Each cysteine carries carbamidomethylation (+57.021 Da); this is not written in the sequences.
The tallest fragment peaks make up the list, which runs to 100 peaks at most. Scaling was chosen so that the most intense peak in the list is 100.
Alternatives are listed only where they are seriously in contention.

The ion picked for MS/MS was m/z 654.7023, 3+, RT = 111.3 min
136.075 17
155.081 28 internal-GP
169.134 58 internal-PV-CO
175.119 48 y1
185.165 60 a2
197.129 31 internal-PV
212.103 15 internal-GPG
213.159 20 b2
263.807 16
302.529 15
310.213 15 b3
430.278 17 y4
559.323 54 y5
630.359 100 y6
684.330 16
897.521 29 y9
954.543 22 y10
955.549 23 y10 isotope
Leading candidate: VLPVLEDELGPGIAEALAR
Probability correct: 90%
Also possible: none
Modifications: none
Molecular formula: C88H148N22O28
Error: +0.9 ppm
Bonds covered: 8 of 18

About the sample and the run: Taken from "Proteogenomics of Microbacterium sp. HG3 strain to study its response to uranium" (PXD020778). This one is from Microbacterium sp. The study examines the proteome of Microbacterium sp. HG3 exposed to 10 µM uranyl nitrate compared with unexposed control cultures. Samples were taken 30 min, 4 h and 24 h after exposure, and spectra were searched against a protein database derived from the strain's complete genome. Sample conditions: strain: HG3. Proteins were digested with trypsin. Spectra from Q Exactive HF.